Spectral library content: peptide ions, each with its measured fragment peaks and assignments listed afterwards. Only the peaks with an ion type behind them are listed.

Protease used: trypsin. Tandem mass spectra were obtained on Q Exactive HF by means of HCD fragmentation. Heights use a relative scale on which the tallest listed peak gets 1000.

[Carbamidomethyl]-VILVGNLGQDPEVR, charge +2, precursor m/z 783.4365
101.071 (95) [imm. Q];
129.102 (1000) [a1];
157.097 (148) [b1];
158.091 (46) [y1-NH3];
175.118 (290) [y1];
185.164 (86) [LV-CO internal];
199.179 (47) [IL-CO internal];
201.122 (66) [EV-CO internal];
213.159 (63) [LV internal];
227.175 (49) [IL internal];
229.118 (44) [EV internal];
242.185 (927) [a2];
244.091 (62) [QD internal];
270.180 (750) [b2];
274.186 (170) [y2];
383.264 (401) [b3];
500.281 (609) [y4];
800.386 (164) [y7];
913.469 (47) [y8];
1027.516 (54) [y9];
1084.533 (283) [y10];
1183.602 (170) [y11];
1296.685 (203) [y12]
Probability correct: 0.90

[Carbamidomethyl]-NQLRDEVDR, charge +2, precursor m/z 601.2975
101.071 (129) [imm. Q];
102.055 (54) [imm. E];
112.087 (132) [imm. R-NH3];
144.076 (177) [a1];
158.092 (148) [y1-NH3];
172.071 (93) [b1];
175.118 (1000) [y1];
273.116 (78) [y2-NH3];
283.102 (58) [b2-NH3];
290.145 (40) [y2];
300.128 (134) [b2];
389.210 (72) [y3];
518.256 (139) [y4];
592.788 (78) [precursor-NH3++];
633.290 (81) [y5];
684.342 (125) [b5];
772.353 (98) [y6-NH3];
813.382 (101) [b6];
885.440 (112) [y7-NH3];
1027.475 (244) [b8]
Probability correct: 0.85